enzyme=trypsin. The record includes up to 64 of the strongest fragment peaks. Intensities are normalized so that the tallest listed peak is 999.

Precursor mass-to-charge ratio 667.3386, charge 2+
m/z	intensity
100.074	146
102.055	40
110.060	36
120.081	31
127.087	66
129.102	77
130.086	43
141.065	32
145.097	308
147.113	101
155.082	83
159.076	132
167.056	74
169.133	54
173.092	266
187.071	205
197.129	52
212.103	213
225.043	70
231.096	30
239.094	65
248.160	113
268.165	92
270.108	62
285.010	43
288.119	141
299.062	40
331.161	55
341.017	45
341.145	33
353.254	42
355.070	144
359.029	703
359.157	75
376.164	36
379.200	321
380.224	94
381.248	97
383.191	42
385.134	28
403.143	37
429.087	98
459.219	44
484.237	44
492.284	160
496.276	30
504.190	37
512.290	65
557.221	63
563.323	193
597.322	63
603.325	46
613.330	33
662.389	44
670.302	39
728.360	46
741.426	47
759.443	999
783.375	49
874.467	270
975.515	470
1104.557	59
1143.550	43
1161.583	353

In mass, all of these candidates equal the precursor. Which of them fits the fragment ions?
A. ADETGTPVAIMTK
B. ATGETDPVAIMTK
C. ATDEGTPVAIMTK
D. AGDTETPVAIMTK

ATGETDPVAIMTK, listed as B.

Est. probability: 0.99
Fragment assignments: y7 = 759.443, y9 = 975.515, y11 = 1161.583, y3 = 379.200, a2 = 145.097, y8 = 874.467, b2 = 173.092, b3-18 = 212.103, internal GE = 187.071, y5 = 563.323, y4 = 492.284, internal TGE = 288.119, internal TG = 159.076, y2 = 248.160, y1 = 147.113, internal PVAI = 381.248, y7(2+) = 380.224, internal PVA = 268.165, b2-18 = 155.082, y1-18 = 129.102, b4 = 359.157, internal PVAIM = 512.290, b6-18 = 557.221, internal TGE-18 = 270.108, y10 = 1104.557, a4 = 331.161, internal PV-28 = 169.133, internal PV = 197.129, y7-18 = 741.426, y6 = 662.389, y1-17 = 130.086, internal DPVA = 383.191, Imm-E = 102.055, internal GETD = 403.143, b4-18 = 341.145, internal TG-18 = 141.065, internal ET = 231.096